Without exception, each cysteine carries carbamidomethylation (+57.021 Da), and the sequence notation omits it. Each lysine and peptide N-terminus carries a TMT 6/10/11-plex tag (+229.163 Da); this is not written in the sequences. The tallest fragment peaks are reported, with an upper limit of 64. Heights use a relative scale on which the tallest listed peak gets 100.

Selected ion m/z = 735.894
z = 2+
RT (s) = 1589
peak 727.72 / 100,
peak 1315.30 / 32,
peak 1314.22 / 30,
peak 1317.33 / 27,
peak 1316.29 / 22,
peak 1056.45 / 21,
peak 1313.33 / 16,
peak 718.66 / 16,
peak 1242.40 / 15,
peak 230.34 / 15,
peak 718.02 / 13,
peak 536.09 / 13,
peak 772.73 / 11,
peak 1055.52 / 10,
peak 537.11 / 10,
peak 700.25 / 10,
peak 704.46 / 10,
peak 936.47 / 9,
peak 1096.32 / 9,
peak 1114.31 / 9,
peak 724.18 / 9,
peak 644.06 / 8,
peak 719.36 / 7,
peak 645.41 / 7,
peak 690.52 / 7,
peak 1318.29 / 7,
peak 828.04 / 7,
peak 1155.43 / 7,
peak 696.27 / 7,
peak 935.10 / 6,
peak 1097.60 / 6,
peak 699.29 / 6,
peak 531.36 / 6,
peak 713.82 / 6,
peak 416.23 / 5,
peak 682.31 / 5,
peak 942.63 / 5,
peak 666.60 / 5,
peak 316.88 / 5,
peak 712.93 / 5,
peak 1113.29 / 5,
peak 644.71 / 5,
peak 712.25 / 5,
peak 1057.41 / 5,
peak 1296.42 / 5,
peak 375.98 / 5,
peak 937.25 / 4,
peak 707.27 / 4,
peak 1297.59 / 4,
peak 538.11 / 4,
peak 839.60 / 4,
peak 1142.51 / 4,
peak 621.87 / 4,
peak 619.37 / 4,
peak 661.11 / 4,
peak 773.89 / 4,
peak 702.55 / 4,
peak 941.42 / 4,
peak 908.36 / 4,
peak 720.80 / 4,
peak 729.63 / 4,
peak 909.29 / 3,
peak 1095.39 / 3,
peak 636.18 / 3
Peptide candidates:
- SVNNQYCK: almost certain
Modified residues: only the fixed ones | Molecular formula: C57[13C]8H105N15[15N]2O19S | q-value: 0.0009 | Order not shown by the fragments: S1-V2, N4-Q5
Interpreted peaks: 416.23 [b2+], 536.09 [y2+], 682.31 [y3-NH3+], 699.29 [y3+], 727.72 [precursor-NH3++], 941.42 [y5+], 1055.52 [y6+], 1095.39 [b7+]

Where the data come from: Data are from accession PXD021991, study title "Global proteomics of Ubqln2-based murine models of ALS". Organisms in this study: Homo sapiens and Mus musculus. Proteins were digested with trypsin. Ion dissociation was performed by CID. Fragments were measured at unit resolution, so match them within 0.5 m/z.